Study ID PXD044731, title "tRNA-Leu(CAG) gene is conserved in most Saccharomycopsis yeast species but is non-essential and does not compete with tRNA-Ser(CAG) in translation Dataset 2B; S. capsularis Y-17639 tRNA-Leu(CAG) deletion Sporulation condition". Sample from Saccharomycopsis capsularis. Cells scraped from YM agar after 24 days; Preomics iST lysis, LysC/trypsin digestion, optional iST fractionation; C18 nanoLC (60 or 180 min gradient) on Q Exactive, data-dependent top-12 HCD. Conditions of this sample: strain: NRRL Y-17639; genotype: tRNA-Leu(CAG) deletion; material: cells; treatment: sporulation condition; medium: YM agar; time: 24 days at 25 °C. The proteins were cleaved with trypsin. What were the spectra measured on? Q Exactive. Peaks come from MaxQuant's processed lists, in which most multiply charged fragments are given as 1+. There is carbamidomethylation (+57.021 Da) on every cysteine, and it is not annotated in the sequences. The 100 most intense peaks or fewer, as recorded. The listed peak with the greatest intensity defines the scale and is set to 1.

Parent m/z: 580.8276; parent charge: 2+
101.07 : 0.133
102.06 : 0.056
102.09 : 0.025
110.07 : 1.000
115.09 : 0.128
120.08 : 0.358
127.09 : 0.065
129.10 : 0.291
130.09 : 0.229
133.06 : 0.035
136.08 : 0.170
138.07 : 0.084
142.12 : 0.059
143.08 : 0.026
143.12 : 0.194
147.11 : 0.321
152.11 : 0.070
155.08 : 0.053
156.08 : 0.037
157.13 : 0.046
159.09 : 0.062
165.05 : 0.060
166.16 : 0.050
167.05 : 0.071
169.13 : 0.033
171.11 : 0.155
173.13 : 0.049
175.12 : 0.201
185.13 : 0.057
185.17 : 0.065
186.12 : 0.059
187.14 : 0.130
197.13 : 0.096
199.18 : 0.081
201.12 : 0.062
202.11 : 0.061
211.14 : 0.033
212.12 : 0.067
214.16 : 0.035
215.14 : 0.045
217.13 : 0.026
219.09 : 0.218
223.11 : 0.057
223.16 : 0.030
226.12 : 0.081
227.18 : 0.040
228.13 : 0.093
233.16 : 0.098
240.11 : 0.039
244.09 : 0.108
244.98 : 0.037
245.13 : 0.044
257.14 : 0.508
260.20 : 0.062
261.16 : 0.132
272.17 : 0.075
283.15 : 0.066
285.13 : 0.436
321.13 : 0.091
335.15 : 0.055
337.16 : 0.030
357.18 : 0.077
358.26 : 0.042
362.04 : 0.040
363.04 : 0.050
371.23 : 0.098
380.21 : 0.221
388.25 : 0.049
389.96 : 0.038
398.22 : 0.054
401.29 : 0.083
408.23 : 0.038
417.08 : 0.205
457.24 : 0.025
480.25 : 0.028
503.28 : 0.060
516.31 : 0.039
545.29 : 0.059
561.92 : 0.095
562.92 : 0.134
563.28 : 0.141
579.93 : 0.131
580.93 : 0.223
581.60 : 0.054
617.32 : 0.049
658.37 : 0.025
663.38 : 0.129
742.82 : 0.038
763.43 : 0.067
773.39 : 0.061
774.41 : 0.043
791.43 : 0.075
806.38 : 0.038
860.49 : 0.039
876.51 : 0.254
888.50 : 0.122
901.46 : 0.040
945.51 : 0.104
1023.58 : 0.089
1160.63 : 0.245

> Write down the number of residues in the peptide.
Its length is 10 residues.

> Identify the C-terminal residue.
Lysine, i.e. K.

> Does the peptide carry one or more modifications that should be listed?
None.

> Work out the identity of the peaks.
147.11	y1
260.20	y2
388.25	y3
876.51	y8
1023.58	y9
285.13	b2
773.39	b7
901.46	b8
129.10	y1-H2O
130.09	y1-NH3
371.23	y3-NH3
257.14	a2
101.07	Q immonium
110.07	H immonium
120.08	F immonium

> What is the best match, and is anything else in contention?
HFTTSAKQLK
ID confidence: 0.85
Not ruled out: anything else, 0.15

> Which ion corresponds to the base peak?
The annotation at m/z 110.07 is H immonium, which stands for the immonium ion of histidine.